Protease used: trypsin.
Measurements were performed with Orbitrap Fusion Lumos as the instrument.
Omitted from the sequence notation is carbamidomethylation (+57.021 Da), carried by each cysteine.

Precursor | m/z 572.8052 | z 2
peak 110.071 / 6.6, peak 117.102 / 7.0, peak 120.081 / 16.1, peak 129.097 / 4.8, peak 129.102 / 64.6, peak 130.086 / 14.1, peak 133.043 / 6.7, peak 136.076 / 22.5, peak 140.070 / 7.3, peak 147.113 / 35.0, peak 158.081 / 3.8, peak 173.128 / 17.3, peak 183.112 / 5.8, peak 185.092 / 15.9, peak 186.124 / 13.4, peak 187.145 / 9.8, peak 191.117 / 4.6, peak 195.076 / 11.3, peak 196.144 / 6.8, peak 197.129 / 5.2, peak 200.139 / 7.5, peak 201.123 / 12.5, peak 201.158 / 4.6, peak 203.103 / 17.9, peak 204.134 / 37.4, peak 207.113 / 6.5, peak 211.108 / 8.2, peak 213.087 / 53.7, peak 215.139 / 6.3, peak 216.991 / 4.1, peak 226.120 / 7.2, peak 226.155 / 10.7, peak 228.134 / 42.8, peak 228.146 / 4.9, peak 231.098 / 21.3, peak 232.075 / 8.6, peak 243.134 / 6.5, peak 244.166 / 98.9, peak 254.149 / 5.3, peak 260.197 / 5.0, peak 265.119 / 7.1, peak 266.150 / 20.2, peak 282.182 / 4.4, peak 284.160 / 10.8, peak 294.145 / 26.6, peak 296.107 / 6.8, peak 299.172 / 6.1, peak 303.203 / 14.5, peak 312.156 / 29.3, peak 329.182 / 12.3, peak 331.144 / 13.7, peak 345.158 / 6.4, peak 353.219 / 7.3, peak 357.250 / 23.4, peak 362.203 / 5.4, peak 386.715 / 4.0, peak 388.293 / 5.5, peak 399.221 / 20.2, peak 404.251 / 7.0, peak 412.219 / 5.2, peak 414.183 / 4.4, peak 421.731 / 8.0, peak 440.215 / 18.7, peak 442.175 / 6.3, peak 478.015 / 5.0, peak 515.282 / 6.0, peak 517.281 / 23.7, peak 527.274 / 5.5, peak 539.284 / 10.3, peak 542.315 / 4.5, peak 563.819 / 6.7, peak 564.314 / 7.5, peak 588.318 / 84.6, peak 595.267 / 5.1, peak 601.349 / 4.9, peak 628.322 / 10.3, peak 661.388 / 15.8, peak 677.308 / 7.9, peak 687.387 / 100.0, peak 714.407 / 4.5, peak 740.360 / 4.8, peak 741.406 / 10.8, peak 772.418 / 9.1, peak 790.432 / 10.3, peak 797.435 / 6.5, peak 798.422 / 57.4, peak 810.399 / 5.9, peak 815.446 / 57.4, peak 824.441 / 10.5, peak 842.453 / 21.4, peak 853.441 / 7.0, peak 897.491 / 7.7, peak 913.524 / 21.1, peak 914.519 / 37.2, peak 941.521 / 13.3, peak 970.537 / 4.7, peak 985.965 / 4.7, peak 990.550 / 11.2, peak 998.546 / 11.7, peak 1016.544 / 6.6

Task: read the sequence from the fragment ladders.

The precursor ion (m/z 572.8052, charge 2+) has a neutral mass of 1143.596 Da.

y ions in order from the C-terminus, measured from water plus a proton (19.018):
y1 147.113: +128.095 = K
y2 244.166: +97.053 = P
y3 357.250: +113.084 = L/I
y4 517.281: +160.031 = C(+57.02)
y5 588.318: +71.037 = A
y6 687.387: +99.069 = V
y7 815.446: +128.059 = Q
y8 914.519: +99.073 = V
Gap between the last y ion and the whole peptide (MH+): 230.08 = a gap, perhaps E + T

Partial sequence: {230.08}VQVACLPK. Read L as L or I.

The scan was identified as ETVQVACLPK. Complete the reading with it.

Gap 230.08 -> ET (230.090)
The peptide's calculated mass is 1143.596 Da.

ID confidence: almost certain
Fragment annotation: y1-H2O 129.102; y1-NH3 130.086; imm(C(cam)) 133.043; y1 147.113; int(TV-CO) 173.128; int(TV-H2O) 183.112; int(VQ-CO) 200.139; int(TV) 201.123; a2 203.103; b2-H2O 213.087; y2-H2O 226.155; int(VQ) 228.134; b2 231.098; int(AC) 232.075; y2 244.166; int(QVA) 299.172; b3-H2O 312.156; int(TVQ) 329.182; int(VAC) 331.144; int(ACL) 345.158; y3 357.250; b4-H2O 440.215; y4 517.281; b5-H2O 539.284; y5 588.318; y6 687.387; y7-NH3 798.422; y7 815.446; y8-NH3 897.491; y8 914.519